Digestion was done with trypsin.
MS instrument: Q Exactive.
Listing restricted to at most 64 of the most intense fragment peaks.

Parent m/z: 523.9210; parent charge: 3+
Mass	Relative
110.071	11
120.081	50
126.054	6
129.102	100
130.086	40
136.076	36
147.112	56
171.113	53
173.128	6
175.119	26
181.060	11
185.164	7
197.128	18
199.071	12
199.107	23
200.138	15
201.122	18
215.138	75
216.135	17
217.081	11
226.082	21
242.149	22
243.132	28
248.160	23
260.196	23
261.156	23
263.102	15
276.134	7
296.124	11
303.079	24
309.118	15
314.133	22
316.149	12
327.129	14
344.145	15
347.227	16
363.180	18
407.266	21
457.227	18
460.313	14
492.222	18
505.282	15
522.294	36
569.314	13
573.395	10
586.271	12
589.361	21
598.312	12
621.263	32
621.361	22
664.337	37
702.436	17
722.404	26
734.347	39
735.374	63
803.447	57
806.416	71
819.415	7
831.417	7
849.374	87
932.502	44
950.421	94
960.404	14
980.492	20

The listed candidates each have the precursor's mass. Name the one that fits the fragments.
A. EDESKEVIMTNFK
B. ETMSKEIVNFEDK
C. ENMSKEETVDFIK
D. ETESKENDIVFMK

Result: C, ENMSKEETVDFIK. Matches (b and y ions) = 1 for A, 1 for B, 8 for C and 1 for D.

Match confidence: 99%
Matched peaks: 129.102 y1-H2O, 147.112 y1, 120.081 F immonium, 130.086 y1-NH3, 522.294 y4, 722.404 y6, 260.196 y2, 621.361 y5, 407.266 y3, 226.082 b2-H2O, 980.492 y8, 598.312 y10²⁺
Another precursor seems to contribute: IEDDILVTK (2+, m/z 523.29): 243.132 b2, 248.160 y2, 347.227 y3, 460.313 y4, 573.395 y5, 586.271 b5, 803.447 y7